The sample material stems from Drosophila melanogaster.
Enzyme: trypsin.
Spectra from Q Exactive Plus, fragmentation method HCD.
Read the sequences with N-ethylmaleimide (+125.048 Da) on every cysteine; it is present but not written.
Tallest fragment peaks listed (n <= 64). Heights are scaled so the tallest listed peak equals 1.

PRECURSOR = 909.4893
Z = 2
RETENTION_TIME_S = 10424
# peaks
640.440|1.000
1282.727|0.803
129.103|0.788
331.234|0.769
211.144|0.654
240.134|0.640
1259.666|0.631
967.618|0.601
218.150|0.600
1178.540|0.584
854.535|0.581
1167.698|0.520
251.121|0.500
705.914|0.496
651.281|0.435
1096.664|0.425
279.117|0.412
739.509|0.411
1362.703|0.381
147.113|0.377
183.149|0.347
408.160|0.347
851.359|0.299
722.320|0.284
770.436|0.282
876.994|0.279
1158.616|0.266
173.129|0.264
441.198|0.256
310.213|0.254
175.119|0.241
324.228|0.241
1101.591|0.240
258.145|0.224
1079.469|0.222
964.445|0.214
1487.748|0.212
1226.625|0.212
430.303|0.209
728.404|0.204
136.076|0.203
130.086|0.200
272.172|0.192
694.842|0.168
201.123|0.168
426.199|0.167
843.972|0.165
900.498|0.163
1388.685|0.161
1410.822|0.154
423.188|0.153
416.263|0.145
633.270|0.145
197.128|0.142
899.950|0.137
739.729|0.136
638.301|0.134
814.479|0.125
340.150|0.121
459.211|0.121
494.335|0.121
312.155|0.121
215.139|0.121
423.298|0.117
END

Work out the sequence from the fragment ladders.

The precursor sits at m/z 909.4893 with charge 2+, so the neutral mass is 1816.964 Da.

For the y series, read from the C-terminus and start from water plus a proton (19.018):
y1 147.113: +128.095 = K
y2 218.150: +71.037 = A
y3 331.234: +113.084 = L/I
y4 430.303: +99.069 = V
y6 640.440: +210.137 = a gap, perhaps L/I + P
y7 739.509: +99.069 = V
y8 854.535: +115.026 = D
y9 967.618: +113.083 = L/I
y10 1096.664: +129.046 = E
y11 1167.698: +71.034 = A
y12 1282.727: +115.029 = D
y13 1410.822: +128.095 = K
From the final y ion to the whole peptide (MH+): 407.15 = a gap, not read here

We read the b series from the N-terminus, starting from a proton (1.007):
b2 279.117: +278.110 = a gap, perhaps D + Y, or F + M
b3 408.160: +129.043 = E
b5 651.281: +243.121 = a gap, perhaps D + K, or R + S
b6 722.320: +71.039 = A
b7 851.359: +129.039 = E
b8 964.445: +113.086 = L/I
b9 1079.469: +115.024 = D
b10 1178.540: +99.071 = V
b12 1388.685: +210.145 = a gap, perhaps L/I + P
b13 1487.748: +99.063 = V
MH+ less water exceeds the last b ion by 312.21, corresponding to perhaps R + R

Partial sequence: [gap 278.110]EKDAELDV[gap 210.145]VLAK. L stands for leucine or isoleucine, which have the same mass.

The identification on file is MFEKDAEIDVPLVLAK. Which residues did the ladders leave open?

278.110 = MF (calculated 278.109)
210.145 = PL (calculated 210.137)
Its calculated mass is 1816.964 Da, and the precursor gives 1816.964.

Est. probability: 99%
Matched peaks: y6 640.440; y12 1282.727; y1-H2O 129.103; y3 331.234; int PL 211.144; int EK-H2O 240.134; y9 967.618; y2 218.150; b10 1178.540; y8 854.535; y11 1167.698; a2 251.121; y13 2+ 705.914; b5 651.281; y10 1096.664; b2 279.117; y7 739.509; y1 147.113; int PL-CO 183.149; b3 408.160; b7 851.359; b6 722.320; y14 2+ 770.436; int VPL 310.213; int EK 258.145; b9 1079.469; b8 964.445; b13 1487.748; y4 430.303; y1-NH3 130.086; b12 2+ 694.842; y2-NH3 201.123; y15 2+ 843.972; b12 1388.685; y13 1410.822; b5-H2O 633.270; int VP 197.128; b11 2+ 638.301; int PLVLA 494.335; int DVP 312.155; int PLVL 423.298